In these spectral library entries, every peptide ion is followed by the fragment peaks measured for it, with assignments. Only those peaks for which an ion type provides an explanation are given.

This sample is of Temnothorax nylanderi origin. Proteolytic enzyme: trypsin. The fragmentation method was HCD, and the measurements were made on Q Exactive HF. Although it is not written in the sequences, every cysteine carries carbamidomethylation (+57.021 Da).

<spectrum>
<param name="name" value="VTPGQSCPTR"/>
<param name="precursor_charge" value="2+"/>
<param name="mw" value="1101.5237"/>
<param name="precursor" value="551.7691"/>
<x>127.087 133.043 155.082 173.129 175.119 201.123 283.140 356.193 365.670 373.219 442.707 443.199 451.712 502.235 533.251 620.284 731.315 748.341 788.339 805.363 885.387 902.416</x>
<y>50 29 122 268 68 126 105 41 55 122 34 140 999 71 95 286 43 179 67 590 34 613</y>
<assignment>"int. PG-CO" "imm. C(cam)" "int. PG" "a2" "y1" "b2" "int. PGQ" "y3-NH3" "y6-H2O++" "y3" "y8-H2O++" "y8-NH3++" "y8++" "y9++" "y4" "y5" "y6-NH3" "y6" "y7-NH3" "y7" "y8-NH3" "y8"</assignment>
</spectrum>
Chance of being right: 0.99